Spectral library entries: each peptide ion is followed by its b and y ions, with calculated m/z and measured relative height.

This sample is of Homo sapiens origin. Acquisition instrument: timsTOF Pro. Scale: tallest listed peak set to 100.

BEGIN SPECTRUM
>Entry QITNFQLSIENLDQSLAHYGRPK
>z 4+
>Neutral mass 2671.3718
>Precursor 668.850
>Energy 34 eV
#m/e  height %  ion
457.2405  53  b4
457.2881  76  y4
578.8147  100  y10^2
604.3090  96  b5
620.3515  82  y5
636.3282  79  y11^2
692.8702  83  y12^2
732.3675  86  b6
749.8917  72  y13^2
757.4104  49  y6
814.4130  86  y14^2
828.4475  83  y7
870.9550  23  y15^2
914.4710  86  y16^2
941.5316  56  y8
971.0131  77  y17^2
1028.5636  84  y9
1156.6222  68  y10
END SPECTRUM

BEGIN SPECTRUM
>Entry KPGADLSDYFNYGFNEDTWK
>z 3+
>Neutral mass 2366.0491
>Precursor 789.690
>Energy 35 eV
#m/e  height %  ion
333.1921  62  y2
434.2398  30  y3
470.2140  26  y7^2
547.7613  52  b10^2
549.2667  29  y4
580.2563  78  y9^2
582.3246  43  b6
637.2778  46  y10^2
678.3093  57  y5
686.3144  57  b12^2
784.3835  64  b8
788.3594  100  b14^2
792.3437  46  y12^2
792.3522  46  y6
845.3808  45  b15^2
939.4207  79  y7
947.4469  50  b9
996.4421  99  y8
1094.5153  48  b10
1159.5055  53  y9
1208.5582  68  b11
1273.5483  39  y10
1420.6168  50  y11
END SPECTRUM

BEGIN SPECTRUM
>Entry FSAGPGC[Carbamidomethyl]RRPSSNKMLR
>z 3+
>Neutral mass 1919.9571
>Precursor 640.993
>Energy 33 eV
#m/e  height %  ion
235.1077  62  b2
306.1448  62  b3
687.8202  48  b13^2
751.8677  53  b14^2
808.4171  28  y14^2
817.3879  100  b15^2
843.9356  63  y15^2
887.4516  69  y16^2
END SPECTRUM

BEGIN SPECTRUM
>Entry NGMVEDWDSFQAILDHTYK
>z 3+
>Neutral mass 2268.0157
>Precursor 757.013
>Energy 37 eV
#m/e  height %  ion
303.1122  58  b3
310.1761  28  y2
402.1806  21  b4
411.2238  46  y3
445.2425  30  y7^2
531.2231  8  b5
544.7904  51  y9^2
548.2827  28  y4
618.3246  50  y10^2
646.2501  29  b6
661.8406  35  y11^2
663.3097  32  y5
719.3541  54  y12^2
776.3937  48  y6
812.3937  39  y13^2
832.3294  8  b7
869.9072  100  y14^2
889.4778  36  y7
934.4285  38  y15^2
947.3564  25  b8
960.5149  30  y8
980.4307  13  b17^2
983.9627  91  y16^2
1034.3884  16  b9
1049.4829  30  y17^2
1061.9624  17  b18^2
1077.9937  26  y18^2
1088.5735  30  y9
1181.4568  19  b10
1235.6418  11  y10
1309.5154  31  b11
1322.6740  19  y11
1437.7009  21  y12
END SPECTRUM

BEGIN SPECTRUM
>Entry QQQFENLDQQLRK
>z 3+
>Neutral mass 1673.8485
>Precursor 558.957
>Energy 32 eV
#m/e  height %  ion
303.2139  65  y2
507.7882  100  y8^2
544.3566  68  y4
572.3094  30  y9^2
645.8437  82  y10^2
672.4152  79  y5
709.8730  40  y11^2
787.4421  60  y6
900.5261  68  y7
1014.5691  46  y8
1143.6117  24  y9
1290.6801  79  y10
END SPECTRUM

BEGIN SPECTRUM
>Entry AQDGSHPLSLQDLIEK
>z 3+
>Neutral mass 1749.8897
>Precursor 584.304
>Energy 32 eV
#m/e  height %  ion
276.1554  61  y2
502.3235  37  y4
578.3346  100  y10^2
596.2423  58  b6
745.4091  59  y6
776.4043  55  y14^2
945.5251  57  y8
1006.4952  7  b10
1058.6093  58  y9
1155.6620  82  y10
END SPECTRUM